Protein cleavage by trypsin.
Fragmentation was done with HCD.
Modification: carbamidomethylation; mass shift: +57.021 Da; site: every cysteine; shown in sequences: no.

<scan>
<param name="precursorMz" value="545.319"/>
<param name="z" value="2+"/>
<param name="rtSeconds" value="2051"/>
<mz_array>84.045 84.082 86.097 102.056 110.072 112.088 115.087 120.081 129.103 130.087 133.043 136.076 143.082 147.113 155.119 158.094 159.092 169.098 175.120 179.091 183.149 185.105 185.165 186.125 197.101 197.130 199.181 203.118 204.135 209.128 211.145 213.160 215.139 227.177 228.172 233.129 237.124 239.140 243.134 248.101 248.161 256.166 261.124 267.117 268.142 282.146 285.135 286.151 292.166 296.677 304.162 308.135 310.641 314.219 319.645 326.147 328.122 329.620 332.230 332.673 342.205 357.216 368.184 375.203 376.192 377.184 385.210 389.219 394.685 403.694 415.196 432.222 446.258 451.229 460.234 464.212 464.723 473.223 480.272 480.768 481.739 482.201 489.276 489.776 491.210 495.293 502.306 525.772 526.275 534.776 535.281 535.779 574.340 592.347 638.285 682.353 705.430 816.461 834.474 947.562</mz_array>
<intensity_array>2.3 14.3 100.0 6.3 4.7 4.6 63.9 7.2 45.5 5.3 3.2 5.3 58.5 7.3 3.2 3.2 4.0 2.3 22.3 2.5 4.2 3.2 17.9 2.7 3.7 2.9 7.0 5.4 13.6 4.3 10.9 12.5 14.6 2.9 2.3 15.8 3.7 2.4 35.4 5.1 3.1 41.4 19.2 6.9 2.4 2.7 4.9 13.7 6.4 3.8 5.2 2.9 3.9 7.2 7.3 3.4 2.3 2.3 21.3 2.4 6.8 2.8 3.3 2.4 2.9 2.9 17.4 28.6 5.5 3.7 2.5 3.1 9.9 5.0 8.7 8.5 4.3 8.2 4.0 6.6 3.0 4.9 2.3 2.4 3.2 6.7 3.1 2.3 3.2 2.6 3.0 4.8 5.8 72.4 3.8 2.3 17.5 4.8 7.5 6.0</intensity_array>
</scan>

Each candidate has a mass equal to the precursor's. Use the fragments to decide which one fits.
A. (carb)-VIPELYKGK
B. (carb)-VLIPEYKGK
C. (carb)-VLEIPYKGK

Answer: C
The counts of b and y ions that match are 8 for A, 8 for B and 12 for C.

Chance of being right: 0.99
Fragment ions:
147.113	y1
204.135	y2
332.230	y3
495.293	y4
592.347	y5
296.677	y5 2+
705.430	y6
834.474	y7
947.562	y8
143.082	b1
256.166	b2
385.210	b3
129.103	y1-H2O
130.087	y1-NH3
186.125	y2-H2O
314.219	y3-H2O
816.461	y7-H2O
115.087	a1
228.172	a2
357.216	a3
183.149	int IP-CO
211.145	int IP
215.139	int LE-CO
233.129	int PY-CO
243.134	int LE
261.124	int PY
292.166	int YK
389.219	int PYK
502.306	int IPYK
84.045	Imm-E-H2O
84.082	Imm-K-NH3
86.097	Imm-L/I
102.056	Imm-E
136.076	Imm-Y